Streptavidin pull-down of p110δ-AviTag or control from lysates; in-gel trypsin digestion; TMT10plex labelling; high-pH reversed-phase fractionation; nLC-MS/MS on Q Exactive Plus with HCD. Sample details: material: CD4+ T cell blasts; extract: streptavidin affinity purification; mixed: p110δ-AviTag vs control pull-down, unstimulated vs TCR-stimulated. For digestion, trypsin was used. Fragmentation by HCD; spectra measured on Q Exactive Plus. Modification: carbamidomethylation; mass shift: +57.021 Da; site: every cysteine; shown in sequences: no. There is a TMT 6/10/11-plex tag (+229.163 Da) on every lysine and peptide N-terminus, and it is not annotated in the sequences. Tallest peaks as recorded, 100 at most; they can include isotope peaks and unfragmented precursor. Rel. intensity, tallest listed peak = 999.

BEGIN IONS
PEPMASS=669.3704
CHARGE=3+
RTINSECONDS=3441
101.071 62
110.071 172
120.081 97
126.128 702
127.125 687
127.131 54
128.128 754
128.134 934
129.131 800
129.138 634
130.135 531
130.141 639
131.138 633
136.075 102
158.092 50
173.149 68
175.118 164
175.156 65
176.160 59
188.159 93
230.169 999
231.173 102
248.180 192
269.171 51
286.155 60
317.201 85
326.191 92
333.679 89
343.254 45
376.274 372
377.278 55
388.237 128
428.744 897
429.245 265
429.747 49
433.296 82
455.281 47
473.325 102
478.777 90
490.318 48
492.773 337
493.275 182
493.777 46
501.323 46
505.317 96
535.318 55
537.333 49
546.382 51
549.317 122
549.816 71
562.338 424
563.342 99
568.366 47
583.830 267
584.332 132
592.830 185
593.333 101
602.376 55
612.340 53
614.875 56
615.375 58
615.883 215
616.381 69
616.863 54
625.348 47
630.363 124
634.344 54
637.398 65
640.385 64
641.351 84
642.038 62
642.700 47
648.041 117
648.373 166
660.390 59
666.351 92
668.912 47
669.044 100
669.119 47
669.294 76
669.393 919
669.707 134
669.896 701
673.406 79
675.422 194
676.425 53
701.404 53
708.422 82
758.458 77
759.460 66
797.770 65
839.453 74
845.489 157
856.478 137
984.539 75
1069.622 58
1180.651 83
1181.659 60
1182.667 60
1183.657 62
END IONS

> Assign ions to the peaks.
101.07	imm. Q
126.13	reporter ion
127.13	reporter ion
127.13	reporter ion
128.13	reporter ion
128.13	reporter ion
129.13	reporter ion
129.14	reporter ion
130.14	reporter ion
130.14	reporter ion
131.14	reporter ion
230.17	intact tag
231.17	intact tag isotope
376.27	y1+
377.28	y1+ isotope
428.74	b6++
429.25	b6++ isotope
429.75	b6++ 2nd isotope
492.77	b7++
493.28	b7++ isotope
493.78	b7++ 2nd isotope
505.32	y2+
549.32	b8++
549.82	b8++ isotope
562.34	y3+
563.34	y3+ isotope
583.83	b9-H2O++
584.33	b9-H2O++ isotope
592.83	b9++
593.33	b9++ isotope
648.04	p-CH4SO+++
648.37	p-CH4SO+++ isotope
666.35	b10++
675.42	y4+
676.43	y4+ isotope
758.46	y5-CH4SO+
759.46	y5-CH4SO+ isotope
839.45	b6-NH3+
845.49	y6-CH4SO+
856.48	b6+
984.54	b7+

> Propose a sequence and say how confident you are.
RGLNADQLSM(+15.99)LGEK, 99%

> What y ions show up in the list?
y1, y2, y3 and y4.

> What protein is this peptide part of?
Signal transducer and activator of transcription 1 (Stat1, P42225), residues 512 to 525.

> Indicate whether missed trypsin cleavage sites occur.
1, namely after R1.

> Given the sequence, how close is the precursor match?
Referenced to the computed m/z of 669.3750, the error is -6.9 ppm.